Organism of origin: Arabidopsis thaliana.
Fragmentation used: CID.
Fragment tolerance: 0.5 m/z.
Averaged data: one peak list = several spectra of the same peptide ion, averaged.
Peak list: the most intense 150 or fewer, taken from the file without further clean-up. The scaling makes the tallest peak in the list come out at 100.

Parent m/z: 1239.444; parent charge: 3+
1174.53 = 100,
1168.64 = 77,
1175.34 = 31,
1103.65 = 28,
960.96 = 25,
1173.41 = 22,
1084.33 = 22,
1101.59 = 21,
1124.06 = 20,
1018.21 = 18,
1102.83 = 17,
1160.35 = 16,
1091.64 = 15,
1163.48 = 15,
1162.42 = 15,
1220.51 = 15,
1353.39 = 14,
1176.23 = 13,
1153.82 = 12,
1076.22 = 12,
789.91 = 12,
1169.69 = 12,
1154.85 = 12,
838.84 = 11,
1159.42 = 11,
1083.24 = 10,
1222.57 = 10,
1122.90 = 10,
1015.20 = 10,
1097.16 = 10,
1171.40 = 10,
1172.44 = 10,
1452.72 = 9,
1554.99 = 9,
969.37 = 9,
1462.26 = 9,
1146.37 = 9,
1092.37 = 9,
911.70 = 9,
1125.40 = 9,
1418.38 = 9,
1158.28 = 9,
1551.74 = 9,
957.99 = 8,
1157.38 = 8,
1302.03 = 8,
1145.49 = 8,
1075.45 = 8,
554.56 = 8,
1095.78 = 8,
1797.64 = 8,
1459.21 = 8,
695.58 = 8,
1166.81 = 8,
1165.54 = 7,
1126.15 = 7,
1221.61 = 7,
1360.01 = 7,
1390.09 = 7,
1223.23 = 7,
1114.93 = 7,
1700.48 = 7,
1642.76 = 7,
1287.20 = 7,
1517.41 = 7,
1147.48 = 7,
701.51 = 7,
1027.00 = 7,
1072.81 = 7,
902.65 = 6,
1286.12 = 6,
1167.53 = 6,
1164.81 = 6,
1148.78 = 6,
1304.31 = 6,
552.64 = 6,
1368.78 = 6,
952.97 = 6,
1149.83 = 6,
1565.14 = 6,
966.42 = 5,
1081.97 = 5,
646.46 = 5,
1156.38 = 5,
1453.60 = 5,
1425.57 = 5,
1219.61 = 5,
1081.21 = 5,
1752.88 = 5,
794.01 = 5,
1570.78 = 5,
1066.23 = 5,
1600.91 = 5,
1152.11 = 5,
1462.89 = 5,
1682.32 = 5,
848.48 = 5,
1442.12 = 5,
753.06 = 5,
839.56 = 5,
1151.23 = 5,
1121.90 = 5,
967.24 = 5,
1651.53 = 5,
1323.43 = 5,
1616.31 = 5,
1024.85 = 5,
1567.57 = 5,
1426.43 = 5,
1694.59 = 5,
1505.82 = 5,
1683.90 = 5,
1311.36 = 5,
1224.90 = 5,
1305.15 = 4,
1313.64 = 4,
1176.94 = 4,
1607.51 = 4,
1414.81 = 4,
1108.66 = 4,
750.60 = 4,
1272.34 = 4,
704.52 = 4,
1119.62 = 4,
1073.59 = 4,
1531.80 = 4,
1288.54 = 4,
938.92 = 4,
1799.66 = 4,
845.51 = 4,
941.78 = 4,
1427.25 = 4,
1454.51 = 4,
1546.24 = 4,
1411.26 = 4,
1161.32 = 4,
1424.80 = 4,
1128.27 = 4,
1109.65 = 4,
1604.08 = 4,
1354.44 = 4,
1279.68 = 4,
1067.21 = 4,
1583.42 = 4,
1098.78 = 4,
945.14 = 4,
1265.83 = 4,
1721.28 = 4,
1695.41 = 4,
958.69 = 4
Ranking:
1) [+28.0313]-DAPAES[+79.9663]DAEEEAEDDDNEGDDS[+79.9663]DNESK[+28.0313]SEETK[+28.0313] | low
2) [+28.0313]-DAPAES[+79.9663]DAEEEAEDDDNEGDDSDNESK[+28.0313]S[+79.9663]EETK[+28.0313] | very low
3) [+28.0313]-DAPAES[+79.9663]DAEEEAEDDDNEGDDSDNESK[+28.0313]SEET[+79.9663]K[+28.0313] | very low
4) [+28.0313]-DAPAES[+79.9663]DAEEEAEDDDNEGDDSDNES[+79.9663]K[+28.0313]SEETK[+28.0313] | very low
The doubt is over which residue is modified.
Protein: Calreticulin-1 (CRT1, O04151)
Position in protein: 376-407
Annotated peaks under the best match: y19-H2O++ 1124.06 | y17++ 1018.21 | y14-H3PO4++ or y21-H3PO4+++ 789.91 | y14++ 838.84 | y10 1222.57 | y25++ 1462.26 | y16-H3PO4++ 911.70 | b16 1797.64 | b12 1323.43 | b14 1567.57